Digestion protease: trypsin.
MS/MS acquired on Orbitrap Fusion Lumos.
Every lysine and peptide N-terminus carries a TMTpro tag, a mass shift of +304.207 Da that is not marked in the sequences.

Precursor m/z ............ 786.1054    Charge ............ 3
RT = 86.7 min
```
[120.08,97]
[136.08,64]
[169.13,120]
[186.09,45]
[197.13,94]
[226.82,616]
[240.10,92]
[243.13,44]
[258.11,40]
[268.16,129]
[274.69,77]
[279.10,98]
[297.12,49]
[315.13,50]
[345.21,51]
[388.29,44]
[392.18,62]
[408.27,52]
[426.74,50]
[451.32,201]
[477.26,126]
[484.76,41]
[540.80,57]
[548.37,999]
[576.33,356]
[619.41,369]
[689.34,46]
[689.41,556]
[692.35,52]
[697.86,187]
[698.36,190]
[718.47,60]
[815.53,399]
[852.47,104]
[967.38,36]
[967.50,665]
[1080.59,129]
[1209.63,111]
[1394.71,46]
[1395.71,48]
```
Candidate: GDVIYDIEQGFPVAPK
Confidence in the match: very strong, 99%
Modifications: only the fixed ones
Molecular formula: C97[13C]14H172N20[15N]4O31
Monoisotopic mass: 2355.2971 Da
Mass error: -1.2 ppm
Bond coverage: 13 of 15
Precursor neutral mass: 2355.294 Da
Peak assignments:
| m/z | ion |
|---|---|
| 120.08 | Imm-F |
| 136.08 | Imm-Y |
| 169.13 | internal PV-CO |
| 186.09 | internal QG |
| 197.13 | internal PV |
| 240.10 | internal EQ-H2O |
| 243.13 | internal IE |
| 258.11 | internal EQ |
| 268.16 | internal PVA |
| 274.69 | y2++ |
| 279.10 | internal YD |
| 297.12 | internal EQG-H2O |
| 315.13 | internal EQG |
| 392.18 | internal IYD |
| 408.27 | y5++ |
| 451.32 | y1 |
| 477.26 | b2 |
| 548.37 | y2 |
| 576.33 | b3 |
| 619.41 | y3 |
| 689.41 | b4 |
| 718.47 | y4 |
| 815.53 | y5 |
| 852.47 | b5 |
| 967.50 | b6 |
| 1080.59 | b7 |
| 1209.63 | b8 |
| 1394.71 | b10 |
| 1395.71 | b10 iso1 |